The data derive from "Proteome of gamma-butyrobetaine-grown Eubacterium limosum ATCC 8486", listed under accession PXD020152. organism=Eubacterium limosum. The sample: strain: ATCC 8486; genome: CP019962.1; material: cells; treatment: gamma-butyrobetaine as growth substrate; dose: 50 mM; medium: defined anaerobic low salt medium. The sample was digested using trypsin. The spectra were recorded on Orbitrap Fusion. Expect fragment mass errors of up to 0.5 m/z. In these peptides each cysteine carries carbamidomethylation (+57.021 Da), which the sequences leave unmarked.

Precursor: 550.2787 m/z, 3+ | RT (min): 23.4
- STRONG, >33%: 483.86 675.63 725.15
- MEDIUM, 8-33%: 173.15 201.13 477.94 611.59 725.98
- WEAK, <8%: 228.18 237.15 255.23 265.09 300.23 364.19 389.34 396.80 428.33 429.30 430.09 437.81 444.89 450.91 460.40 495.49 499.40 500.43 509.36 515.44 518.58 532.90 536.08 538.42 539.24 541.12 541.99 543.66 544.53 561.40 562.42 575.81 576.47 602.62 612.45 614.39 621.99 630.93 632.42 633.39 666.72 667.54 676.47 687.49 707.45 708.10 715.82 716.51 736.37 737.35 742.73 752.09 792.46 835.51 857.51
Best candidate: SIVQADKDCATALEK
Estimated confidence: 99%
Elemental formula: C68H117N19O26S | Calculated monoisotopic mass: 1647.8138 Da | Intensity explained: 71% | Backbone bonds with an ion: 8 of 14 | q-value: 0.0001
Identified fragments: 173.15 -> a2; 201.13 -> b2; 300.23 -> b3; 429.30 -> b8++; 477.94 -> y13-H2O+++ or y13-NH3+++; 483.86 -> y13+++; 499.40 -> b5; 500.43 -> b5 13C; 561.40 -> y5; 562.42 -> y5 13C; 575.81 -> y10++; 611.59 -> y11++; 632.42 -> y6; 633.39 -> y6 13C; 675.63 -> y12++; 725.15 -> y13++; 752.09 -> b14++